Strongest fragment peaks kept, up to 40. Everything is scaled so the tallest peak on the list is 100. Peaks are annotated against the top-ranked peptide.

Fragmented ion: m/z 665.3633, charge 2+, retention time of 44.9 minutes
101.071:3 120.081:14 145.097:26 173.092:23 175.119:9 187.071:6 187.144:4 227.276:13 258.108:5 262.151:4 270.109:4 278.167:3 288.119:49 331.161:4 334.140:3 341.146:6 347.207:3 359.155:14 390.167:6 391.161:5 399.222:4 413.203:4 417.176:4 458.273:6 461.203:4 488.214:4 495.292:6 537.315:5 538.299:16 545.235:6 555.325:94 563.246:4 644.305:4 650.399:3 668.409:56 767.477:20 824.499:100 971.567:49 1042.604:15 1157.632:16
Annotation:
120.081 → F immonium
145.097 → a2+
173.092 → b2+
175.119 → y1+
187.071 → AD internal
258.108 → ADA internal
262.151 → y2+
270.109 → b3-H2O+
288.119 → b3+
331.161 → a4+
334.140 → DAF internal
341.146 → b4-H2O+
359.155 → b4+
391.161 → DAFG internal
458.273 → y4+
488.214 → b5-H2O+
537.315 → y5-H2O+
538.299 → y5-NH3+
545.235 → b6-H2O+
555.325 → y5+
563.246 → b6+
644.305 → b7-H2O+
650.399 → y6-H2O+
668.409 → y6+
767.477 → y7+
824.499 → y8+
971.567 → y9+
1042.604 → y10+
1157.632 → y11+
ID: TADAFGVLPPVSR [confident, 99%]
Chemical formula: C60H96N16O18; Monoisotopic mass: 1328.7089 Da; Backbone bonds with an ion: 10 of 12; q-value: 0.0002; Precursor neutral mass: 1328.712 Da; Stretches of unproven order: T1-A2, P10-V11

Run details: The enzyme used for digestion was trypsin. Note that fragmentation was by HCD.